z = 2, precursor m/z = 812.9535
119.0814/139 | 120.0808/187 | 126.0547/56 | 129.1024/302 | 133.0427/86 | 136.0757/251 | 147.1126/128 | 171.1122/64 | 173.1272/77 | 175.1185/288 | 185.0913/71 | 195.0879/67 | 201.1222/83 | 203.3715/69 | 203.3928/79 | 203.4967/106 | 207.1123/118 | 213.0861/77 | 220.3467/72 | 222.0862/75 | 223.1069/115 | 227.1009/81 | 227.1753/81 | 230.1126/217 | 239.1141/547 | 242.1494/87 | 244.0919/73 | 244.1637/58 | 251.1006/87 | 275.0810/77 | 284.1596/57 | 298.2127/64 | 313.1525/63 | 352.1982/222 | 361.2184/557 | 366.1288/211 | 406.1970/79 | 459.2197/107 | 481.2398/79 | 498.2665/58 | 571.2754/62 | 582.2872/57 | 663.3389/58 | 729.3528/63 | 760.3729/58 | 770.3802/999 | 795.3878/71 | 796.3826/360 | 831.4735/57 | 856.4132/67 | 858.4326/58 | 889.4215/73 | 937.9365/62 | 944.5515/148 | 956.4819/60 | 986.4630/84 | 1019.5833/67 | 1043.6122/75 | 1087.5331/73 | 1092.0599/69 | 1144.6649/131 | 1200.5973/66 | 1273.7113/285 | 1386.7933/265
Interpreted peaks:
239.1141  b2
175.1185  y1
1273.7113  y11
1386.7933  y12
352.1982  b3
944.5515  y8
1144.6649  y10
481.2398  b4
1043.6122  y9
663.3389  b6-H2O
582.2872  b5
831.4735  y7
Sequences that fit: {"THIETVINALKTER": 0.99}
Mods: none
Molecular formula: C70H121N21O23
Error: -1.2 ppm
Matched intensity: 25%
Bonds covered: 7 of 13
Measured neutral mass: 1623.892 Da
Residues the ladder does not order: T1-H2, N8-E13

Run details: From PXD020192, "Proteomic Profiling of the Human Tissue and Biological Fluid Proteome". Sample from Homo sapiens. The digesting enzyme was trypsin. The spectra come from Q Exactive HF, and fragmentation was by HCD.